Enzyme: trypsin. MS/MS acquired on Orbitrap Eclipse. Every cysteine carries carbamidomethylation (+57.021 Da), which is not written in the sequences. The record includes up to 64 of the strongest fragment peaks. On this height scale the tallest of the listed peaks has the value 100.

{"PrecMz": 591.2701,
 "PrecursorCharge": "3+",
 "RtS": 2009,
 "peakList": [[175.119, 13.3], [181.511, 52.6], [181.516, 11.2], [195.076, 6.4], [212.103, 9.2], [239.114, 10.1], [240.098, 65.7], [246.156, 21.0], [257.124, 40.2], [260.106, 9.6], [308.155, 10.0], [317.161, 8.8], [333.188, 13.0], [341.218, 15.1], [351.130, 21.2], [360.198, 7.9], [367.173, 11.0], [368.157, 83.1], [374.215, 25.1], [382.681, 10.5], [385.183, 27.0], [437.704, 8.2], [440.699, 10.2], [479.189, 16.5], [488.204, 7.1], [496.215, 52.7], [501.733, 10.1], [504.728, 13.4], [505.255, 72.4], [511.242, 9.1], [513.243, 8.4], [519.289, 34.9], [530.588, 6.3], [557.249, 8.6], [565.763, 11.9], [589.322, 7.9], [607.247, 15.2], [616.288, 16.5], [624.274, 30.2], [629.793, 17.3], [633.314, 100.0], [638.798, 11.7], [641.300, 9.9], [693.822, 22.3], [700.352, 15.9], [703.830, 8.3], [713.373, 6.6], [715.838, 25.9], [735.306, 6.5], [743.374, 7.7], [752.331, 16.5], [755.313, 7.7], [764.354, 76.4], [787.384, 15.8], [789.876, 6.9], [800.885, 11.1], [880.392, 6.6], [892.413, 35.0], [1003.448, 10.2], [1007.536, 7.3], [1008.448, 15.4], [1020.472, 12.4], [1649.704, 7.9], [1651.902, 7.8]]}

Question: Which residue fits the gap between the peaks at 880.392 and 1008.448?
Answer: With a residue mass of 128.059, glutamine (Q) matches the gap of 128.056.

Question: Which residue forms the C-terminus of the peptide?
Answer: Arginine, i.e. R.

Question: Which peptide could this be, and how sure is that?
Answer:
1) [-17.0265]-QQQQQQQQMQMQAR (confidence 0.99)

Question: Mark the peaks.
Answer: 175.12 y1 | 212.10 a2 | 240.10 b2 | 246.16 y2 | 257.12 internal QQ | 260.11 internal QM | 317.16 y5++ | 351.13 b3-NH3 | 368.16 b3 | 374.22 y3 | 382.68 y6++ | 385.18 internal QQQ | 479.19 b4-NH3 | 496.22 b4 | 505.26 y4 | 513.24 internal QQQQ | 607.25 b5-NH3 | 616.29 y5-NH3 | 624.27 b5 | 633.31 y5 | 638.80 y10++ | 735.31 b6-NH3 | 752.33 b6 | 764.35 y6 | 880.39 b7 | 892.41 y7 | 1003.45 y8-NH3 | 1008.45 b8 | 1020.47 y8

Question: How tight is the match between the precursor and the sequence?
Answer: The error is -0.3 ppm relative to the theoretical m/z of 591.2703.

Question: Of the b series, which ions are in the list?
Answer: b2, b3, b4, b5, b6, b7 and b8.